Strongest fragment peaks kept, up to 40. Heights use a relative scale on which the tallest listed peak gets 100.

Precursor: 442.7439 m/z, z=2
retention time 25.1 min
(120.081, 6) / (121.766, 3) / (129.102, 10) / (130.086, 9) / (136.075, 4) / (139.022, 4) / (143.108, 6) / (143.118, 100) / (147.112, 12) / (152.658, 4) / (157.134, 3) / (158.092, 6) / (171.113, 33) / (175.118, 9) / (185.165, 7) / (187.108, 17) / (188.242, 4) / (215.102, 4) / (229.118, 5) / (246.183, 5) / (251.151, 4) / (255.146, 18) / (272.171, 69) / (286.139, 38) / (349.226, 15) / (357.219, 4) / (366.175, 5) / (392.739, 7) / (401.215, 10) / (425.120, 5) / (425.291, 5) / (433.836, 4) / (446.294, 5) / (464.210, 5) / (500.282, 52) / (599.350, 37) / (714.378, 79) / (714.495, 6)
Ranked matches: {"GLDVVEPR": 0.99}
Modified residues: none
Formula: C38H65N11O13
Calculated monoisotopic mass: 883.4763 Da
Share of listed intensity explained: 77%
Bonds covered: 6 of 7
Fragment matches: y1 175.118, y2 272.171, y3 401.215, y4 500.282, y5 599.350, y6 714.378, b2 171.113, b3 286.139, y1-NH3 158.092, y2-NH3 255.146, a2 143.118, DV-CO internal 187.108, DV internal 215.102, LD internal 229.118

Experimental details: Protease for the digest: trypsin. Mass spectrometer Q Exactive HF, fragmentation HCD.